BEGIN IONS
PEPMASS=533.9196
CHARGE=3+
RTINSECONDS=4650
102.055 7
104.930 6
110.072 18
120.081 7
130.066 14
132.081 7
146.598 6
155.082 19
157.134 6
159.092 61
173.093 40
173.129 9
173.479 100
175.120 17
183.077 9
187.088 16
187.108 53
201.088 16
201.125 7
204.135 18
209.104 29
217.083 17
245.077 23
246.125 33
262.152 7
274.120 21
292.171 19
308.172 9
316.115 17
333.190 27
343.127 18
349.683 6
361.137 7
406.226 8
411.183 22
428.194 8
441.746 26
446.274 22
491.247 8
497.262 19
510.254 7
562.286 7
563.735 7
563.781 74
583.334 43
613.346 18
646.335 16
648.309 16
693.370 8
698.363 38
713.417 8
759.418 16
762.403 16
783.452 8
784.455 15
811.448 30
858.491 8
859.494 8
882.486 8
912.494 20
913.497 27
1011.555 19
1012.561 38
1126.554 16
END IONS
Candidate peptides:
1. EASWDEALDHIASR (prob. 99%)
Mods: none; Calculated monoisotopic mass: 1598.7325 Da; Bond coverage: 10 of 13; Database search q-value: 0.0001; Protein match: Thiosulfate reductase, putative (DVU_0173, Q72FP0); Residues: 113-126; Species: Nitratidesulfovibrio vulgaris
Peak labels: 102.055 a1, 110.072 immonium H, 159.092 immonium W, 173.093 a2, 175.120 y1, 183.077 b2-H2O, 201.088 b2, 217.083 int(DE-CO), 245.077 int(DE), 246.125 int(SW-CO), 262.152 y2, 274.120 int(SW), 292.171 y5++, 316.115 int(DEA), 333.190 y3, 349.683 y6++, 406.226 y7++, 441.746 y8++, 446.274 y4, 497.262 y9-H2O++, 563.781 y10++, 583.334 y5, 648.309 y11-NH3++, 698.363 y6, 811.448 y7, 882.486 y8, 1126.554 y10

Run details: The biological source of the sample is Nitratidesulfovibrio vulgaris str. Hildenborough. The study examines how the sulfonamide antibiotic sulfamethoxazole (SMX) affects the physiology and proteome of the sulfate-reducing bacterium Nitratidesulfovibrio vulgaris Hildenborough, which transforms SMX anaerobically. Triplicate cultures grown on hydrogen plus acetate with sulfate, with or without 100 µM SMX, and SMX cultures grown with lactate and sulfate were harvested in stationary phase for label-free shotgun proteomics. The peptides come from proteins digested with trypsin. Mass spectrometer Orbitrap Fusion, fragmentation HCD.